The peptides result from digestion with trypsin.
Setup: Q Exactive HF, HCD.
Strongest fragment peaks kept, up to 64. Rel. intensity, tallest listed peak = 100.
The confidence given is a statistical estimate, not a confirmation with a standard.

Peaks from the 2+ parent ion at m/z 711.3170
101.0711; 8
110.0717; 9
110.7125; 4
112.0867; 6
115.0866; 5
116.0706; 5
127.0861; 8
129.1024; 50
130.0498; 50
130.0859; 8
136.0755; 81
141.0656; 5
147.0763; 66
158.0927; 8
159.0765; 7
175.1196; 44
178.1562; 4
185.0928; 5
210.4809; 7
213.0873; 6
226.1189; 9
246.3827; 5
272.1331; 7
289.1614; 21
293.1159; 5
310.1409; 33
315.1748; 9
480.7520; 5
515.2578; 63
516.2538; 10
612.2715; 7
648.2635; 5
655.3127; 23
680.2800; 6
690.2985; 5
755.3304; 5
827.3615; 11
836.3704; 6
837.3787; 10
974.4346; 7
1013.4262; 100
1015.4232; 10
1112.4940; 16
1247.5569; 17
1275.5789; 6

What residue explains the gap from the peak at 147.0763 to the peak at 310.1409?
The match is tyrosine (Y): gap 163.0646, residue mass 163.0633.

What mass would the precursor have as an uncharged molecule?
It is 1420.619 Da, since (m/z − 1.00728) × 2 gives that value.

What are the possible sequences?
RGTPQDGDADVYQ
Estimated probability: 99%

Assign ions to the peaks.
101.0711 (immonium Q); 112.0867 (immonium R-NH3); 130.0498 (y1-NH3); 136.0755 (immonium Y); 141.0656 (GT-H2O internal); 147.0763 (y1); 159.0765 (GT internal); 226.1189 (PQ internal); 293.1159 (y2-NH3); 310.1409 (y2); 315.1748 (b3); 655.3127 (b6); 827.3615 (b8); 1013.4262 (b10); 1112.4940 (b11)